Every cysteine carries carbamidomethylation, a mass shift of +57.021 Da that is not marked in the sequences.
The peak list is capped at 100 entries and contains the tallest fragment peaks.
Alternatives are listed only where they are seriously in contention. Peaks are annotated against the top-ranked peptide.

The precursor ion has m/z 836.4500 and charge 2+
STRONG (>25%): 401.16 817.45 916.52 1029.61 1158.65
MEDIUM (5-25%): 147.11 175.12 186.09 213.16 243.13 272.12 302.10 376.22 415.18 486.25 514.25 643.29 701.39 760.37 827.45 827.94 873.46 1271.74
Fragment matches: y1 (147.11); y3 (376.22); y7 (817.45); y8 (916.52); y9 (1029.61); y10 (1158.65); y11 (1271.74); b3 (272.12); b4 (401.16); b5 (514.25); b6 (643.29); a5 (486.25); precursor-H2O++ (827.45); precursor-NH3++ (827.94); internal-IV (213.16); internal-EI (243.13); internal-GDE (302.10); internal-GDEI (415.18)
Peptide call: VGDEIEIVGIRDTQK [near certain]
Bonds covered: 8 of 14 | Precursor neutral mass: 1670.885 Da

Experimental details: Proteolysis was carried out with trypsin. Measured on Q Exactive HF.